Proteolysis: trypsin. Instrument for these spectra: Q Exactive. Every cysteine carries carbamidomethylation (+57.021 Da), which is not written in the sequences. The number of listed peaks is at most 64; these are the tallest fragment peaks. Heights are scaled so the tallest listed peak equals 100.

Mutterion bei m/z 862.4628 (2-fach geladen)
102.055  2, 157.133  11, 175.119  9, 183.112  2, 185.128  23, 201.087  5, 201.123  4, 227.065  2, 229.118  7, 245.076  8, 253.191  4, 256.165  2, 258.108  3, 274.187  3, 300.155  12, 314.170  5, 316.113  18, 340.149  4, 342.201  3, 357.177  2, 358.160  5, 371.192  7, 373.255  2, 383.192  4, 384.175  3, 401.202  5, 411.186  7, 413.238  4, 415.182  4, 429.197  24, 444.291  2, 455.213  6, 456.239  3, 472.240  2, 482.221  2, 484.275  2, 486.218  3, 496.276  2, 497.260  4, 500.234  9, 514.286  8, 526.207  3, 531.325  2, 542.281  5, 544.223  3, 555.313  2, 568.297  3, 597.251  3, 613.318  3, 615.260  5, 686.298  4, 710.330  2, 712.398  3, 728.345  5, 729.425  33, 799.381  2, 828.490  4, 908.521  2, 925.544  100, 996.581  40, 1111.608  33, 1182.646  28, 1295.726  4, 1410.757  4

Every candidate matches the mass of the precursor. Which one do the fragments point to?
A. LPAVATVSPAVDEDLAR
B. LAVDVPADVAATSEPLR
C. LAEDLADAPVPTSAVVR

LAEDLADAPVPTSAVVR, choice C.

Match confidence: high, 99%
Ions assigned:
102.055 immonium E
157.133 a2
175.119 y1
185.128 b2
201.087 int AE
201.123 int DL-CO
227.065 int ED-H2O
229.118 int DL
245.076 int ED
258.108 int ADA
274.187 y2
300.155 int DLA
314.170 b3
316.113 int AED
340.149 int EDL-H2O
357.177 int PTSA
358.160 int EDL
371.192 int LADA
373.255 y3
383.192 int DAPV
401.202 a4
411.186 b4-H2O
415.182 int DLAD
429.197 b4
444.291 y4
514.286 a5
531.325 y5
542.281 b5
555.313 int PTSAVV
613.318 b6
710.330 b7-H2O
712.398 y7-NH3
728.345 b7
729.425 y7
799.381 b8
828.490 y8
908.521 y9-NH3
925.544 y9
996.581 y10
1111.608 y11
1182.646 y12
1295.726 y13
1410.757 y14